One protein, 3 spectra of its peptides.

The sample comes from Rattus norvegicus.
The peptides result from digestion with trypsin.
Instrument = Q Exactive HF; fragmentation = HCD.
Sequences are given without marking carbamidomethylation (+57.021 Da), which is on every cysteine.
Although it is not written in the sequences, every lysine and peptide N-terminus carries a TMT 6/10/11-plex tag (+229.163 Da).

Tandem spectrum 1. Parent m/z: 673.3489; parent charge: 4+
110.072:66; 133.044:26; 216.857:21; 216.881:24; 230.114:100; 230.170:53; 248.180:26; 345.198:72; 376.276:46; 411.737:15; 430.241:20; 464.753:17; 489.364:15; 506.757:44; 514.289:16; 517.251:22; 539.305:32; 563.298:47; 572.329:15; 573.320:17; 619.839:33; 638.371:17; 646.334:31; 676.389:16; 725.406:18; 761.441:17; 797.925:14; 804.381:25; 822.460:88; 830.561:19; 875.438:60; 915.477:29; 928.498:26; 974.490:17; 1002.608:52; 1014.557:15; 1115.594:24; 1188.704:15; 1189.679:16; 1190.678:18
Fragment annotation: 539.305 [y4], 638.371 [y5], 725.406 [y6], 822.460 [y7], 411.737 [y7(2+)], 646.334 [b4], 875.438 [b6], 506.757 [b7(2+)], 563.298 [b8(2+)], 619.839 [b9(2+)], 676.389 [b10(2+)], 797.925 [b12(2+)], 974.490 [b15-18(2+)], 230.114 [int TQ], 110.072 [H immonium], 133.044 [C(cam) immonium], 230.170 [whole tag]
Candidate: FGPDTQHLILNENCPSVHNLR (0.99)

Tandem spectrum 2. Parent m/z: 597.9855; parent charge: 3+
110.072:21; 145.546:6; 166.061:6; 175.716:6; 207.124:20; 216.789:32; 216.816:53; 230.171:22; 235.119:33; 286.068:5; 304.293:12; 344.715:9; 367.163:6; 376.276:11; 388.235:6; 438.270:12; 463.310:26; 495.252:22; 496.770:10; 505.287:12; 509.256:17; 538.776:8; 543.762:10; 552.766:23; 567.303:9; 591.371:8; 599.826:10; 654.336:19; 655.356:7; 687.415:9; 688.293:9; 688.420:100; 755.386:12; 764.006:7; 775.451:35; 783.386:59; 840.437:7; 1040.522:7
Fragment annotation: 376.276 [y1], 463.310 [y2], 591.371 [y3], 688.420 [y4], 344.715 [y4(2+)], 775.451 [y5], 388.235 [y5(2+)], 505.287 [y7(2+)], 438.270 [b2], 654.336 [b4], 783.386 [b5], 509.256 [b7(2+)], 552.766 [b8(2+)], 496.770 [y7-17(2+)], 543.762 [b8-18(2+)], 755.386 [a5], 207.124 [int PH-28], 235.119 [int PH], 110.072 [H immonium], 230.171 [whole tag]
Candidate: AHSEEPHSPQSK (0.99)

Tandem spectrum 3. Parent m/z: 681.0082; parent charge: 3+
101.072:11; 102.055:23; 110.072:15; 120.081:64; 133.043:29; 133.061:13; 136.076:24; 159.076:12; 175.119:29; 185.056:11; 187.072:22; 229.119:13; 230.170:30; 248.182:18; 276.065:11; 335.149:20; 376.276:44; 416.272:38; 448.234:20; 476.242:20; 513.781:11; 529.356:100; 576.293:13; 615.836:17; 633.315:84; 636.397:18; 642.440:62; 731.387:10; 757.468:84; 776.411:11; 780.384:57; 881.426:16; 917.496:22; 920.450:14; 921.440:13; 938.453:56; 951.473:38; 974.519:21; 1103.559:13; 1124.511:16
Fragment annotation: 175.119 [y1], 335.149 [y2], 448.234 [y3], 576.293 [y4], 633.315 [y5], 780.384 [y6], 881.426 [y7], 938.453 [y8], 1124.511 [y10], 416.272 [b2], 529.356 [b3], 642.440 [b4], 757.468 [b5], 917.496 [b6], 974.519 [b7], 1103.559 [b8], 920.450 [y8-18], 159.076 [int GT], 187.072 [int GE], 229.119 [int LD], 276.065 [int DC], 101.072 [Q immonium], 102.055 [E immonium], 120.081 [F immonium], 133.043 [C(cam) immonium], 230.170 [whole tag]
Candidate: SVLLDCGEGTFGQLCR (0.99)

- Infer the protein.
  Zinc phosphodiesterase ELAC protein 2 (Elac2, Q8CGS5).

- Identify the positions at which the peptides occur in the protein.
  FGPDTQHLILNENCPSVHNLR (360-380), SVLLDCGEGTFGQLCR (510-525), AHSEEPHSPQSK (811-822).

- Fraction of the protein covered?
  They account for 49 of the protein's 827 residues (6%).